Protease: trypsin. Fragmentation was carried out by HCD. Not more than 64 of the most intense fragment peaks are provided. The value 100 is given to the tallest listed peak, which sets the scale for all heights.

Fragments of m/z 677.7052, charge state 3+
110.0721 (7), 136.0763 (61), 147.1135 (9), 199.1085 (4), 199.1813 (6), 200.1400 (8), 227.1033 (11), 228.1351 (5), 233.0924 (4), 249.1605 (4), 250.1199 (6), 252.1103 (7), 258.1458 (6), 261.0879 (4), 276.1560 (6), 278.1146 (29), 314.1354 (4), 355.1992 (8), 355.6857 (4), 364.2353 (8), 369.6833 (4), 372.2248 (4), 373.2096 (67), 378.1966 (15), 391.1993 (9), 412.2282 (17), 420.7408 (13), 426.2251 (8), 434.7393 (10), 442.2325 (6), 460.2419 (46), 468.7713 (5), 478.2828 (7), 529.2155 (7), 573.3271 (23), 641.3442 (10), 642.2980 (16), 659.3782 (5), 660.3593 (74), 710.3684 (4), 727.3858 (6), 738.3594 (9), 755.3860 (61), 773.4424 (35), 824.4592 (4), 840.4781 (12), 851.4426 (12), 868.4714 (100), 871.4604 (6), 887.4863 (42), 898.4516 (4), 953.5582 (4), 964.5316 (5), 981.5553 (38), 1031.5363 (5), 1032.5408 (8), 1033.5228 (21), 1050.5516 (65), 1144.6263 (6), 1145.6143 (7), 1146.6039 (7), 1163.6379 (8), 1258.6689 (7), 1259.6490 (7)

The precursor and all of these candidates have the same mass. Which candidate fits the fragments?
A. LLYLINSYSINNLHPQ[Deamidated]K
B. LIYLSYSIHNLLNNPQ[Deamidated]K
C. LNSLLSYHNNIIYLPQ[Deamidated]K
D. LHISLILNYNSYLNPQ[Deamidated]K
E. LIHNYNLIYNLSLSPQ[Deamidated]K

The peptide is LIHNYNLIYNLSLSPQ[Deamidated]K (E). Matching the b and y ions to the spectrum gives 6 for A, 3 for B, 4 for C, 4 for D and 20 for E.

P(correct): 99%
Fragment matches: 147.1135 y1, 276.1560 y2, 373.2096 y3, 460.2419 y4, 573.3271 y5, 660.3593 y6, 773.4424 y7, 887.4863 y8, 1050.5516 y9, 1163.6379 y10, 364.2353 b3, 478.2828 b4, 641.3442 b5, 755.3860 b6, 378.1966 b6 2+, 868.4714 b7, 434.7393 b7 2+, 981.5553 b8, 1144.6263 b9, 1258.6689 b10, 258.1458 y2-H2O, 355.1992 y3-H2O, 442.2325 y4-H2O, 1032.5408 y9-H2O, 1033.5228 y9-NH3, 1146.6039 y10-NH3, 738.3594 b6-NH3, 369.6833 b6-NH3 2+, 851.4426 b7-NH3, 426.2251 b7-NH3 2+, 964.5316 b8-NH3, 199.1813 a2, 840.4781 a7, 953.5582 a8, 199.1085 internal PQ[Deamidated]-CO, 200.1400 internal NL-CO, 227.1033 internal PQ[Deamidated], 228.1351 internal NL, 250.1199 internal NY-CO, 252.1103 internal HN, 278.1146 internal NY, 314.1354 internal SPQ[Deamidated], 391.1993 internal YNL, 529.2155 internal HNYN, 110.0721 imm H, 136.0763 imm Y